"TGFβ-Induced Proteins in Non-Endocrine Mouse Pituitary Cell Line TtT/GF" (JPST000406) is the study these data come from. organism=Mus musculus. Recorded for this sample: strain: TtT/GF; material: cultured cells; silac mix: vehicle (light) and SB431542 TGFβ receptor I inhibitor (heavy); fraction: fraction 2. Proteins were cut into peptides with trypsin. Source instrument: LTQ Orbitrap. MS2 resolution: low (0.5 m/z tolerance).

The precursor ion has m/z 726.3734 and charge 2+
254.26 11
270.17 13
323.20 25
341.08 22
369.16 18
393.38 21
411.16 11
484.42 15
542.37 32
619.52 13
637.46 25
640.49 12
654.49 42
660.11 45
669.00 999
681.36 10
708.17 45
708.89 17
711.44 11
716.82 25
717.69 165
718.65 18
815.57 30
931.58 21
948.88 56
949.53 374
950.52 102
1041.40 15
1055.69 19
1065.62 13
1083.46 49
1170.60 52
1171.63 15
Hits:
1. DGPVK(+6.02)PQSPEEEK(+6.02) (high)
PTMs: a heavy SILAC label on K5 and a heavy SILAC label on K13; Theoretical neutral mass: 1450.7342 Da; Bonds covered: 5 of 12; From protein: Zinc transporter SLC39A7 (Slc39a7, Q31125)
Marked peaks: {"a4": 341.08, "y3-H2O": 393.38, "y9^2+": 542.37, "y5": 637.46, "y12-H2O^2+": 660.11, "y12^2+": 669.00, "precursor-H2O^2+": 717.69, "b8": 815.57, "y8-H2O": 931.58, "y8": 949.53, "y8 isotope": 950.52, "y9": 1083.46, "b11": 1170.60, "b11 isotope": 1171.63}